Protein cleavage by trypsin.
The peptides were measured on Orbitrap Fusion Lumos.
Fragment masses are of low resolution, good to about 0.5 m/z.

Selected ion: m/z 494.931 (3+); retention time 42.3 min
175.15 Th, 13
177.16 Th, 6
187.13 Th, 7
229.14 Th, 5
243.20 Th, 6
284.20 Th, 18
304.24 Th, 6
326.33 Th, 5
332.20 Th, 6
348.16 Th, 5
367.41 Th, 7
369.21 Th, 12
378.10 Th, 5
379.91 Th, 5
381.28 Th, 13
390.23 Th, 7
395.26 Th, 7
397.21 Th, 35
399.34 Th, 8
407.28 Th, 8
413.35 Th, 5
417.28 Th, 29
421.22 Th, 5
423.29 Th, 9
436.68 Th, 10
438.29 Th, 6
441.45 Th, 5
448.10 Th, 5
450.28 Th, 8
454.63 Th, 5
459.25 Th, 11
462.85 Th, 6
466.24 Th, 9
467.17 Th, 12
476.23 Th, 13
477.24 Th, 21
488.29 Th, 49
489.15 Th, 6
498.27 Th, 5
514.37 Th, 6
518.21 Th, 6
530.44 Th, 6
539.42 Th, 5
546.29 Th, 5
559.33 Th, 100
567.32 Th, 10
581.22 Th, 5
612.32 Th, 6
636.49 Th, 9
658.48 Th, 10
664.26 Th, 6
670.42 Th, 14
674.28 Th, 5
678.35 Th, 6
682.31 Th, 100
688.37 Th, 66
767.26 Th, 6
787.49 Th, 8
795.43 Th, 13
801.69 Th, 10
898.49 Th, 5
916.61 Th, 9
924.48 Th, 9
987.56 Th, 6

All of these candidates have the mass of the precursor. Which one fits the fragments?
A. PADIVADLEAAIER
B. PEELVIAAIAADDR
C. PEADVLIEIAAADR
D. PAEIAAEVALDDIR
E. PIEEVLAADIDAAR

Result: A, PADIVADLEAAIER.

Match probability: 99%
Annotation: 175.15 [y1], 284.20 [b3], 304.24 [y2], 369.21 [a4], 397.21 [b4], 399.34 [y3-H2O], 417.28 [y3], 462.85 [b9 2+], 488.29 [y4], 489.15 [y4 isotope], 498.27 [b10 2+], 559.33 [y5], 567.32 [b6], 670.42 [y6-H2O], 682.31 [b7], 688.37 [y6], 795.43 [b8], 898.49 [y8-H2O], 916.61 [y8], 924.48 [b9], 987.56 [y9]